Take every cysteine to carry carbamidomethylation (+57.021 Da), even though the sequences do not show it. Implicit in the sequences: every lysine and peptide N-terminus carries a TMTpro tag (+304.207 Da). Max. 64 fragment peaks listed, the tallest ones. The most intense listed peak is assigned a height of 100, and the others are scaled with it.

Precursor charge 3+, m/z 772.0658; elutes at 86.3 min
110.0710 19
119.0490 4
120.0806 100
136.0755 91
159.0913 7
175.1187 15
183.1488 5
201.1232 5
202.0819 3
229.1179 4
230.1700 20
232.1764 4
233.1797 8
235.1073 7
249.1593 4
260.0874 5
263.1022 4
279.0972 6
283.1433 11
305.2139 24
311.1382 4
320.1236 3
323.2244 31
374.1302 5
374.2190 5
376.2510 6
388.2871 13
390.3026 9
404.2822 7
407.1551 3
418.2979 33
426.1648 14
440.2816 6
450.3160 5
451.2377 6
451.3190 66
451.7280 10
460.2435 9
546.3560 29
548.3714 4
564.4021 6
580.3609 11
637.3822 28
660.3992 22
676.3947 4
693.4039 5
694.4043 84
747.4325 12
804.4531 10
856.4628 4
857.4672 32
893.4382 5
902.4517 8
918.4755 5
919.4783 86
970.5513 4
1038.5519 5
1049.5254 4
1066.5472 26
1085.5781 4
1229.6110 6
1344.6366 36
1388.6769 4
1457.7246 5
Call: IQNSGDFYDLYGGEK 0.99
Modified residues: only the fixed ones | Elemental formula: C92[13C]14H158N20[15N]4O33 | Calculated monoisotopic mass: 2313.1774 Da | Precursor error: -0.8 ppm | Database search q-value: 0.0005 | Source protein: Tyrosine-protein phosphatase non-receptor type 6 (PTPN6, P29350) | Residues: 54-68 | Measured neutral mass: 2313.176 Da | Residues whose order the peaks leave open: none
Annotated peaks:
| m/z | ion |
|---|---|
| 120.0806 | imm F |
| 136.0755 | imm Y |
| 919.4783 | b6 |
| 694.4043 | y4 |
| 451.3190 | y1 |
| 1344.6366 | b9 |
| 418.2979 | b1 |
| 857.4672 | y5 |
| 546.3560 | b2 |
| 637.3822 | y3 |
| 1066.5472 | b7 |
| 305.2139 | whole tag |
| 660.3992 | b3 |
| 426.1648 | internal DFY |
| 747.4325 | b4 |
| 580.3609 | y2 |
| 283.1433 | internal FY-CO |
| 804.4531 | b5 |
| 390.3026 | a1 |
| 902.4517 | b6-NH3 |
| 235.1073 | internal DF-CO |
| 279.0972 | internal YD |
| 1229.6110 | b8 |
| 1038.5519 | a7 |
| 374.1302 | internal NSGD |
| 260.0874 | internal SGD |
| 201.1232 | internal DL-CO |
| 1457.7246 | b10 |
| 311.1382 | internal FY |
| 263.1022 | internal DF |
| 970.5513 | y6 |
| 229.1179 | internal DL |
| 1049.5254 | b7-NH3 |
| 1085.5781 | y7 |
| 676.3947 | y4-H2O |
| 202.0819 | internal NS |
| 320.1236 | internal GDF |
| 407.1551 | internal SGDF |

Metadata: The sample under study is from Homo sapiens. Digestion of the proteins employed trypsin. Spectra were recorded on Orbitrap Exploris 480 using HCD fragmentation.